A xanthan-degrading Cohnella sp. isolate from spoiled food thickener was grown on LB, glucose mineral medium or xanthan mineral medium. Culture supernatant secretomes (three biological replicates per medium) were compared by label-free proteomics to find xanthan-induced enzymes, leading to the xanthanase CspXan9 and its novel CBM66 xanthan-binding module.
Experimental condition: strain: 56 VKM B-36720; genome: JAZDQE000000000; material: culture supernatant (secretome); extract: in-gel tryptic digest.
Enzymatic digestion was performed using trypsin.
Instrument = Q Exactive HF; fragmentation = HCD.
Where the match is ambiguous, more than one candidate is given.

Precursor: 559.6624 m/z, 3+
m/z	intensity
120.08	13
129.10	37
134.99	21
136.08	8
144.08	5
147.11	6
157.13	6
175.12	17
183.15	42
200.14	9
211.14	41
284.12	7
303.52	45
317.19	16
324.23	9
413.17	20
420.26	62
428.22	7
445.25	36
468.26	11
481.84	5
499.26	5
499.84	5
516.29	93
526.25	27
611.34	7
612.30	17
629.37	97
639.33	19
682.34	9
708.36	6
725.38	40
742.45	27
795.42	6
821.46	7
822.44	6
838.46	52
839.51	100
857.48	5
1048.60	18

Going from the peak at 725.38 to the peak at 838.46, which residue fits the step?
Peak-to-peak difference 113.08; matches leucine or isoleucine (L/I), residue mass 113.08.

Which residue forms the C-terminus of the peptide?
R, arginine.

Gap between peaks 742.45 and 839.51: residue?
The gap equals 97.06 and corresponds to proline (P), which has a residue mass of 97.05.

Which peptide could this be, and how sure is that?
AKPDAELLPLLAQAAR (0.99)

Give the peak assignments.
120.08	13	?
129.10	37	?
134.99	21	?
136.08	8	?
144.08	5	?
147.11	6	?
157.13	6	?
175.12	17	y1
183.15	42	int LP-CO
200.14	9	b2
211.14	41	int LP
284.12	7	int PDA
303.52	45	?
317.19	16	y3
324.23	9	int LLP
413.17	20	int PDAE
420.26	62	y8++
428.22	7	y4-NH3
445.25	36	y4
468.26	11	b9++
481.84	5	?
499.26	5	y5-NH3
499.84	5	?
516.29	93	y5
526.25	27	int PDAEL
611.34	7	?
612.30	17	b6
629.37	97	y6
639.33	19	int PDAELL
682.34	9	?
708.36	6	b7-NH3
725.38	40	b7
742.45	27	y7
795.42	6	?
821.46	7	?
822.44	6	?
838.46	52	b8
839.51	100	y8
857.48	5	?
1048.60	18	b10

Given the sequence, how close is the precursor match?
From the calculated m/z, 559.6613, an error of +1.9 ppm follows.

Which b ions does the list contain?
b2, b6, b7, b8, b9 and b10.